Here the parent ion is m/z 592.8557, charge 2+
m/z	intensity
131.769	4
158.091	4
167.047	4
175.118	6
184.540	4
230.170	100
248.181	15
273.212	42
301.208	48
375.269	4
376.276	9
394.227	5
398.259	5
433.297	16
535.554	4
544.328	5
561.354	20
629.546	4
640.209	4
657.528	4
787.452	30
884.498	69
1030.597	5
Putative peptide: (tmt)-APPEQGK(tmt) (98%)
Modified residues: a TMT 6/10/11-plex tag on the N-terminus and a TMT 6/10/11-plex tag on K7
Molecular formula: C47[13C]8H91N11[15N]2O15
Precursor mass error: +0.2 ppm
Backbone bonds with an ion: 5 of 6
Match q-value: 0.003
From protein: Sterol O-acyltransferase 1 (SOAT1, P35610)
Residues: 114-120
Taxon: Homo sapiens
Stretches of unproven order: P3-E4
Peak assignments:
mz,ion
230.170,whole tag
273.212,a1
301.208,b1
376.276,y1
394.227,y5++
398.259,b2
433.297,y2
544.328,y3-NH3
561.354,y3
787.452,y5
884.498,y6

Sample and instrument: Taxon: Homo sapiens. The sample: material: lysate mix of HEK293, K-562, HepG2 cells and placenta; method: kinobeads pull-down, TMT labelled. Digestion protease: trypsin.